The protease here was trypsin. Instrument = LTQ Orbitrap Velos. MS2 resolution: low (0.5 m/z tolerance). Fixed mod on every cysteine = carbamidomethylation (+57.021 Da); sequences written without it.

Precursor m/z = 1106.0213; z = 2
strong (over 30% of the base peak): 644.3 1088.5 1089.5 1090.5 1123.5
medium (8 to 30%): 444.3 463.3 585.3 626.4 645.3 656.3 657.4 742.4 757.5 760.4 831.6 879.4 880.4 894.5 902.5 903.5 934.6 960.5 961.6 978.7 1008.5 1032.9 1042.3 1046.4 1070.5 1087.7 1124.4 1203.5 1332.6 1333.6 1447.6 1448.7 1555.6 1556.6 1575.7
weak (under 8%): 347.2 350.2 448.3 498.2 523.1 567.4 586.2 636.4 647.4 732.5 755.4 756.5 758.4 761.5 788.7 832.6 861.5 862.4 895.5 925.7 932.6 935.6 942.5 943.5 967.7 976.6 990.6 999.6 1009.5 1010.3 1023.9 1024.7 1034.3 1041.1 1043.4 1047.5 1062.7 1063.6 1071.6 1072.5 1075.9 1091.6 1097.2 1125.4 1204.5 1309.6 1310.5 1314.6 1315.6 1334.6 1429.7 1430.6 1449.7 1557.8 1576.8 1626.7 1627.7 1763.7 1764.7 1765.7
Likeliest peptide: ITEYEKDEN[Deamidated]GEFVAHTSLK - secure, 99%
Molecular formula: C97H147N23O36; Residues whose order the peaks leave open: I1-E3, Y4-E5, G10-E11, S17-L18
Assigned peaks:
| m/z | ion |
|---|---|
| 347.2 | y3 |
| 448.3 | y4 |
| 585.3 | y5 |
| 656.3 | y6 |
| 755.4 | y7 |
| 902.5 | y8 |
| 1088.5 | y10 |
| 1203.5 | y11 |
| 1332.6 | y12 |
| 1447.6 | y13 |
| 1575.7 | y14 |
| 934.6 | y16^2 |
| 636.4 | b5 |
| 879.4 | b7 |
| 1008.5 | b8 |
| 1123.5 | b9 |
| 1309.6 | b11 |
| 1555.6 | b13 |
| 1626.7 | b14 |
| 1763.7 | b15 |
| 1032.9 | b18^2 |
| 567.4 | y5-H2O |
| 1070.5 | y10-H2O |
| 1314.6 | y12-H2O |
| 1315.6 | y12-NH3 |
| 1429.7 | y13-H2O |
| 1097.2 | parent-H2O^2 |
| 586.2 | y5 isotope |
| 657.4 | y6 isotope |
| 756.5 | y7 isotope |
| 880.4 | b7 isotope |
| 1009.5 | b8 isotope |
| 1089.5 | y10 isotope |
| 1124.4 | b9 isotope |
| 1204.5 | y11 isotope |
| 1310.5 | b11 isotope |
| 1333.6 | y12 isotope |
| 1448.7 | y13 isotope |
| 1556.6 | b13 isotope |
| 1576.8 | y14 isotope |
| 1764.7 | b15 isotope |